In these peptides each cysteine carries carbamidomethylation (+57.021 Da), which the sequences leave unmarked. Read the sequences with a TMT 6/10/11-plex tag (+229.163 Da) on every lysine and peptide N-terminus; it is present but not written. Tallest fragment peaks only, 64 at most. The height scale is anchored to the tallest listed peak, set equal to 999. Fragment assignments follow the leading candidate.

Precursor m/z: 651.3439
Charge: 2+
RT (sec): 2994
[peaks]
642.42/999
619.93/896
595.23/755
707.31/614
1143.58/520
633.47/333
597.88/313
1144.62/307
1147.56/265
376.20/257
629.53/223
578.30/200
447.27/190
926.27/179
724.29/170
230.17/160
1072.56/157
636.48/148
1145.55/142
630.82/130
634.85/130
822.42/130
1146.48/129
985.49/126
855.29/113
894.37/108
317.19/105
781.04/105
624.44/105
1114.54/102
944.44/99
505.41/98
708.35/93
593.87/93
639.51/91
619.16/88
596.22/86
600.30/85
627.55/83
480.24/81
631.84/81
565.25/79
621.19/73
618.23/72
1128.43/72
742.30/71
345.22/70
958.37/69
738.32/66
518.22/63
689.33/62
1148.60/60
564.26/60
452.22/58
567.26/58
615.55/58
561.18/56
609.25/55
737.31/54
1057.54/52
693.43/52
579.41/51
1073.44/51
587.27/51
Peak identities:
* 317.19 = b1
* 345.22 = y4-H2O++
* 376.20 = y1
* 447.27 = y2
* 452.22 = a2
* 480.24 = b2
* 561.18 = y3-NH3
* 567.26 = a3
* 578.30 = y3
* 579.41 = y3 13C
* 595.23 = b3
* 596.22 = b3 13C
* 642.42 = parent-H2O++
* 689.33 = y4-H2O
* 707.31 = y4
* 708.35 = y4 13C
* 724.29 = b4
* 822.42 = y5
* 855.29 = b5
* 926.27 = b6
* 985.49 = y6
Peptide: SYDEMAK
Assignment confidence: near certain
Mods: only the fixed ones; Molecular formula: C51[13C]8H94N10[15N]2O18S; Calculated mass: 1300.6739 Da; Precursor error: -0.5 ppm; Backbone bonds with an ion: 6 of 6; Organism: Homo sapiens; Observed mass: 1300.673 Da; Cleavage: one end was not made by the enzyme; Residues whose order the peaks leave open: none

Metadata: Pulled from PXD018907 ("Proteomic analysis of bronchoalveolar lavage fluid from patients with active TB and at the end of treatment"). Sampled organism(s): Homo sapiens. Exploratory study of the host proteome in bronchoalveolar lavage fluid supernatant from tuberculosis patients, comparing active pretreatment TB cases with clinically cured patients at the end of standard 6-month therapy (one of whom later relapsed). All ten patient samples were multiplexed in a single TMT 10-plex set and fractionated into 10 fractions before LC-MS. BALF supernatant filtered, concentrated, albumin/IgG depleted, acetone precipitated, FASP trypsin digestion, TMT 10-plex labelling, pooled, C18 StageTip high-pH fractionation (10 fractions); nanoLC C18, Orbitrap Fusion Lumos, positive DDA SPS-MS3. Recorded for this sample: material: bronchoalveolar lavage fluid supernatant; mixed groups: active TB pretreatment and end of treatment in one TMT set; extract: albumin and IgG depleted, C18 StageTip fractionated peptides; fraction: fraction 2. The protein sample was treated with trypsin for digestion. The peptide ions were fragmented by CID; the mass spectrometer was Orbitrap Fusion Lumos. Fragment masses are of low resolution, good to about 0.5 m/z.